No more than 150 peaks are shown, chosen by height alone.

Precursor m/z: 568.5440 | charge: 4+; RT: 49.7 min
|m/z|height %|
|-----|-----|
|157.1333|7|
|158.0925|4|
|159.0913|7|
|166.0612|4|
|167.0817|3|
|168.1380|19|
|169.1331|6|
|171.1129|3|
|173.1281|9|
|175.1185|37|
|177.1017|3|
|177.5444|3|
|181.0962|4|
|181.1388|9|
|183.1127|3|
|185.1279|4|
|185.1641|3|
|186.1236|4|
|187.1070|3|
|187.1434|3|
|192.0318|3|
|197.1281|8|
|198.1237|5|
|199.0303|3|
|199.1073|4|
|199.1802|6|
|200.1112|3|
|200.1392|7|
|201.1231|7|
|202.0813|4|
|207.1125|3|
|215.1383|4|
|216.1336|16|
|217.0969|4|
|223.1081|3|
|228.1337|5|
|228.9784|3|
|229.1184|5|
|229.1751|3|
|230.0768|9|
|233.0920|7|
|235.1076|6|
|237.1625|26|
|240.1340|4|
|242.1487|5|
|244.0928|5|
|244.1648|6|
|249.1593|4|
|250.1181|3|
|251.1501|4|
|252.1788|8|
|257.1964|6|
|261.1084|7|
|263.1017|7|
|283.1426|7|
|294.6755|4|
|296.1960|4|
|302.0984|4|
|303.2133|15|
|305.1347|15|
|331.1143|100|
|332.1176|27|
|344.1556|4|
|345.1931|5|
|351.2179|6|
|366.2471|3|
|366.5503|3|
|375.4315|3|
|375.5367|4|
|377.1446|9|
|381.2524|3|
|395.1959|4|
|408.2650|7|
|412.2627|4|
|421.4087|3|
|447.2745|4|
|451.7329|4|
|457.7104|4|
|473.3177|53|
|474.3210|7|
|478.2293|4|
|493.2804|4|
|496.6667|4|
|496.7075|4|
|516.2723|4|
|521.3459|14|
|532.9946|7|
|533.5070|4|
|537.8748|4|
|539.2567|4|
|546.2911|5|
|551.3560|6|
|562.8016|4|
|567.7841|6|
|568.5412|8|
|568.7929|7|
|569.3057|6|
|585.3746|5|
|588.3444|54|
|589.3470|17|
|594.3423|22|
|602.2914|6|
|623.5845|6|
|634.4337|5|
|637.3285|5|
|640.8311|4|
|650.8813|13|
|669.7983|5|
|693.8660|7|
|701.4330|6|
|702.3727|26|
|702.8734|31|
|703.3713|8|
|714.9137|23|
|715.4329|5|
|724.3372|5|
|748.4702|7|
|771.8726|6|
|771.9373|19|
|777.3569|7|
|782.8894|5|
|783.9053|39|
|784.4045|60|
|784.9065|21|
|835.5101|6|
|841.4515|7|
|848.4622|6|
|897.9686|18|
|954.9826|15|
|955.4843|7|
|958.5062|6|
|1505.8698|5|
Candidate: SKFDNLYGC[Carbamidomethyl]RESLIDGIKR
Reliability: near certain
Formula: C98H159N29O31S; Explained intensity: 42%; Cleavages seen: 10 of 18; Source protein: Adenosylhomocysteinase (AHCY, P23526); Neutral mass: 2270.147 Da
Annotated peaks:
- y1-NH3, 158.09
- y1, 175.12
- b2-H2O, 198.12
- b2-NH3, 199.11
- y3-NH3++, 200.14
- b2, 216.13
- y4++, 237.16
- y5++, 294.68
- y2, 303.21
- b3-H2O, 345.19
- y6++, 351.22
- int FDN, 377.14
- y4, 473.32
- y4 isotope, 474.32
- b4, 478.23
- parent++++, 568.54
- parent++++ isotope, 568.79
- y5, 588.34
- y5 isotope, 589.35
- y12-NH3++, 693.87
- y6, 701.43
- y12++, 702.37
- y12++ isotope, 702.87
- y12++ 2nd isotope, 703.37
- b13-NH3++, 777.36
- y13++, 783.91
- y13++ isotope, 784.40
- y13++ 2nd isotope, 784.91
- y16++, 954.98
- y16++ isotope, 955.48

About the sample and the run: Species sampled: Homo sapiens. The sample: strain: MDA-MB-231; material: conditioned medium (secretome); method: SILAC, Q Exactive. Digest: trypsin. The fragments were produced by HCD.